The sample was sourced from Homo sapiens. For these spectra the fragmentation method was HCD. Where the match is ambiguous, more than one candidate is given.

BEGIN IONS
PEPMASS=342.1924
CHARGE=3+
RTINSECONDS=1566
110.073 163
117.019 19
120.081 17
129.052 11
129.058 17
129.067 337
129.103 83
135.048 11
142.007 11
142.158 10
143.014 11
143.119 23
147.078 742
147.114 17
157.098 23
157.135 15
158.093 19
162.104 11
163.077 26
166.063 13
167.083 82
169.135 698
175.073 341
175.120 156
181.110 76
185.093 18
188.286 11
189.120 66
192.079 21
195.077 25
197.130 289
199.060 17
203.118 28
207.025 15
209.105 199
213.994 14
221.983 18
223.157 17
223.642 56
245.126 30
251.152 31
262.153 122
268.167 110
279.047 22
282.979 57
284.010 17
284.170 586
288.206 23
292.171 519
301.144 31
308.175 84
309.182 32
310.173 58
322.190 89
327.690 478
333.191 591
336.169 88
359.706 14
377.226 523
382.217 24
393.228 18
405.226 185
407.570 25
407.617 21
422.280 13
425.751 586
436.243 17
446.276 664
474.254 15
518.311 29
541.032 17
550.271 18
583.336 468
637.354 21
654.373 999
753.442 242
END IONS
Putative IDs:
* SSPVAHLASR (near certain)
Mods: none
Elemental formula: C43H73N15O14
Theoretical neutral mass: 1023.5461 Da
Precursor mass error: +9.0 ppm
Share of listed intensity explained: 87%
Precursor neutral mass: 1023.555 Da
Residues the ladder does not order: none
Peak labels:
* 110.07 = H immonium
* 147.08 = a2
* 157.10 = int SP-CO
* 158.09 = y1-NH3
* 167.08 = int SP-H2O
* 169.14 = int PV-CO
* 175.07 = b2
* 175.12 = y1
* 181.11 = int AH-CO
* 185.09 = int SP
* 197.13 = int PV
* 209.11 = int AH
* 223.16 = int HL-CO
* 223.64 = y4++
* 245.13 = y2-NH3
* 251.15 = int HL
* 262.15 = y2
* 268.17 = int PVA
* 284.17 = y8+++
* 292.17 = y5++
* 308.18 = int VAH
* 322.19 = int AHL
* 327.69 = y6++
* 333.19 = y3
* 377.23 = y7++
* 393.23 = int AHLA
* 405.23 = int PVAH
* 425.75 = y8++
* 446.28 = y4
* 518.31 = int PVAHL
* 583.34 = y5
* 654.37 = y6
* 753.44 = y7